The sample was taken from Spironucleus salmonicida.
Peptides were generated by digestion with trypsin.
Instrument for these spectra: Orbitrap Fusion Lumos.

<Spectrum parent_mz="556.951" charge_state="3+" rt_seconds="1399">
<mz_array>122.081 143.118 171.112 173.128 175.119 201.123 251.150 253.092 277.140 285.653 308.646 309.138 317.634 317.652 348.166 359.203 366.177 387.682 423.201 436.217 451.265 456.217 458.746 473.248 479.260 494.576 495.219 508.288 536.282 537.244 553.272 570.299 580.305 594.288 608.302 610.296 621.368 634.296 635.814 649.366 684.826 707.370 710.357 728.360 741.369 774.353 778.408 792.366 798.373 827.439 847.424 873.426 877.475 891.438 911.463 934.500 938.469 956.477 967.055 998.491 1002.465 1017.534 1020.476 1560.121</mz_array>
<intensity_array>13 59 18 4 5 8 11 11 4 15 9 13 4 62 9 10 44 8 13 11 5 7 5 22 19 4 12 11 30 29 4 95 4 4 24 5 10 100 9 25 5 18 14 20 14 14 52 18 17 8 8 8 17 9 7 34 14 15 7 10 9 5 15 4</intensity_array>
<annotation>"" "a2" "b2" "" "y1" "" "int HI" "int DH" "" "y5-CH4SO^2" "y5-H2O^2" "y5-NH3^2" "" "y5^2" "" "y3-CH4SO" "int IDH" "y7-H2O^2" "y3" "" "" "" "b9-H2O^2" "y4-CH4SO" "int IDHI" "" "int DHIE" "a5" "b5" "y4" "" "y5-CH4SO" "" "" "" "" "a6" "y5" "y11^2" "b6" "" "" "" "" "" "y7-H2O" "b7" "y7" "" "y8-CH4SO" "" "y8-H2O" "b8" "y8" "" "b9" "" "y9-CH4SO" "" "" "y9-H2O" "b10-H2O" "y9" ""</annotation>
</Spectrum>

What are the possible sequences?
1) AVIDHIEVGTPNTM[Oxidation]R	99%

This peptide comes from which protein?
All-trans-retinol 13,14-reductase (SS50377_22213, A0A9P8LYC3), residues 462 to 476 (shared; other genes: 8).

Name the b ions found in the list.
b2, b5, b6, b7, b8 and b9.

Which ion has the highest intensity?
m/z 634.296 is due to y5, that is, the last 5 residues (PNTMR), charge 1+.

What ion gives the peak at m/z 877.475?
It is b8 at m/z 877.475: the first 8 residues (AVIDHIEV), charge 1+.